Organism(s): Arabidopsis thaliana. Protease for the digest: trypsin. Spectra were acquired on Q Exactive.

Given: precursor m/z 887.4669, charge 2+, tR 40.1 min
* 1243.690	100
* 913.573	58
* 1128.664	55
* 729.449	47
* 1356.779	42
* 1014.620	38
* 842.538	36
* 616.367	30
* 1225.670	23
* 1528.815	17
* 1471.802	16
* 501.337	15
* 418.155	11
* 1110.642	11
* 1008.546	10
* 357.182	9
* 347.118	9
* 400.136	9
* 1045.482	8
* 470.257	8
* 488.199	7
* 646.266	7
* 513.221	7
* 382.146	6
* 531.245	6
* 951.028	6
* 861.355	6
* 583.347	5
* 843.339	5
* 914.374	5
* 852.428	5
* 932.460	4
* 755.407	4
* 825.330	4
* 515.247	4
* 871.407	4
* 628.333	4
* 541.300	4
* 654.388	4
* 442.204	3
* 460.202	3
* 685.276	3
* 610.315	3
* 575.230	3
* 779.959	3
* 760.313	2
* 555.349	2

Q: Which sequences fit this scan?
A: ASSGDLDNTAIIDQILK
Confidence in the match: 0.99

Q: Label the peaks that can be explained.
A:
1243.690,y11
913.573,y8
1128.664,y10
729.449,y6
1356.779,y12
1014.620,y9
842.538,y7
616.367,y5
1225.670,y11-H2O
1528.815,y14
1471.802,y13
501.337,y4
418.155,b5
1110.642,y10-H2O
347.118,internal SSGD
1045.482,b11
646.266,b7
513.221,b6-H2O
531.245,b6
861.355,b9
843.339,b9-H2O
914.374,b10-H2O
760.313,b8

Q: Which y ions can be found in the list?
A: y4, y5, y6, y7, y8, y9, y10, y11, y12, y13 and y14.

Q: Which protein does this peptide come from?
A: Probable cytosolic oligopeptidase A (CYOP, Q949P2), residues 256 to 272 (not unique: other genes encoding it, 5).

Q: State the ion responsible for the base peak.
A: You are looking at y11 at m/z 1243.690, which corresponds to the last 11 residues (DNTAIIDQILK), charge 1+.

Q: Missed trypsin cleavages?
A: No missed cleavages.